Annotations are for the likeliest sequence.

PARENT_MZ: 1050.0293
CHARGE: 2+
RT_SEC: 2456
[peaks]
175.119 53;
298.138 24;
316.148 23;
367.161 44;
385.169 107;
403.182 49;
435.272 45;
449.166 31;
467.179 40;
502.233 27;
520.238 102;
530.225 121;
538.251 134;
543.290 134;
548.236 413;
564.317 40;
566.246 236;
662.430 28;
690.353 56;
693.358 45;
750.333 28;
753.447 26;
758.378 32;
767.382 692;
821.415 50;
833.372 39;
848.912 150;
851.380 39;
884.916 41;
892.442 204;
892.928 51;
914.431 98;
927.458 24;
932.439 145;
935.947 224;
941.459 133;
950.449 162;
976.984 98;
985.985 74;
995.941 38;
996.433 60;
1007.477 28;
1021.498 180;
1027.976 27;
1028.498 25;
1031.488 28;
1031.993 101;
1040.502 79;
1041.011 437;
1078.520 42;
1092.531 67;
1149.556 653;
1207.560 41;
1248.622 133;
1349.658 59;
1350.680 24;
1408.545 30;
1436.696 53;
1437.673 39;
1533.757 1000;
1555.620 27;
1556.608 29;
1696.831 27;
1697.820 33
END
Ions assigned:
662.430 y6
884.916 b15^2+
932.439 b8-H2O
941.459 b16^2+
950.449 b8
976.984 b17^2+
985.985 y17^2+
1041.011 p-H2O^2+
1078.520 b9
1207.560 b10
1697.820 b14
Peptide call: KTSLFEEDKEDDLFAIAK
Confidence: firm
Formula: C94H147N21O33; Calculated monoisotopic mass: 2098.0470 Da; Error: -1.4 ppm; Cleavages seen: 9 of 17; Measured neutral mass: 2098.044 Da
Likely interfering peptide: EVSSYPSTVGAEAQEEFLR (2+), giving y1 175.119, b3 316.148, b4 403.182, y3 435.272, y4 564.317, b5 566.246, y5 693.358, b7 750.333, y6 821.415, b8 851.380, y8 1021.498, y9 1092.531, y10 1149.556, y11 1248.622, y13 1436.696, y14 1533.757, y15 1696.831

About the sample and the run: The sample: run type: standard. The fragmentation method was HCD. The sample consists of synthetic peptides.